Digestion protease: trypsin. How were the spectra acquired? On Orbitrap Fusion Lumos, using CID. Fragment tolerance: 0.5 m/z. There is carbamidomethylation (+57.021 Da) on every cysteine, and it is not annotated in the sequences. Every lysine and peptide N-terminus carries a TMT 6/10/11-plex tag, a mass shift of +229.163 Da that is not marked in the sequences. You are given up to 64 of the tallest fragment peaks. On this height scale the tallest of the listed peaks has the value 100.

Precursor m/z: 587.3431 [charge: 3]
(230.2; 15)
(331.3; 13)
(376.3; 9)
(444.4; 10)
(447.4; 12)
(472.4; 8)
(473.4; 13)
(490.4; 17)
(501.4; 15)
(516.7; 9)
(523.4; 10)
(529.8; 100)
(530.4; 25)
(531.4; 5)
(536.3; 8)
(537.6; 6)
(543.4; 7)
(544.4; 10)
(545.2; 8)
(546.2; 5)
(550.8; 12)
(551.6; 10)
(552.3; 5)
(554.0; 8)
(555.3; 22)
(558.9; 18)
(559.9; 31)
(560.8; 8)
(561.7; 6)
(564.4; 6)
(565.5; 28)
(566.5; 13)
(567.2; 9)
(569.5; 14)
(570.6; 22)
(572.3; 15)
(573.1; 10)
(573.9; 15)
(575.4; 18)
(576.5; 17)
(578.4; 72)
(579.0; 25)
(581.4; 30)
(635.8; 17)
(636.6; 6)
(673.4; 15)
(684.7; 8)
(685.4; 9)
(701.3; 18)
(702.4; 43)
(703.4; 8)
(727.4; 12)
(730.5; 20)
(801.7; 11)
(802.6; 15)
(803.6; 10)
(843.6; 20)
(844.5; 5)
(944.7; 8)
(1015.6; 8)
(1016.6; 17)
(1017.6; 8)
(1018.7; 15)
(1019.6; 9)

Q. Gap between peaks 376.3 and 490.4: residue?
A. A gap of 114.1 fits asparagine (N), residue mass 114.0.

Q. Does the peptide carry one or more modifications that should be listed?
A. No modifications to list.

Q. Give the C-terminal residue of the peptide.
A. Lysine, symbol K.

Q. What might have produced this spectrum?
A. INEKDPDNK
Est. probability: 95%
Alternatives: -

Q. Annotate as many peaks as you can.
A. y1 376.3 | y2-NH3 or y8+++ 473.4 | y2 490.4 | b5++ 529.8 | b6++ 578.4 | precursor-H2O+++ 581.4 | b7++ 635.8 | y4 702.4 | y4 isotope 703.4

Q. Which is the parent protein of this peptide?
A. Dual specificity protein kinase CLK2 (CLK2, P49760), residues 215 to 223.

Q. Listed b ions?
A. b5, b6 and b7.

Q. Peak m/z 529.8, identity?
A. That's b5++ at m/z 529.8, in other words the first 5 residues (INEKD), charge 2+.

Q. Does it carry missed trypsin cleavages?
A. 1, located after K4.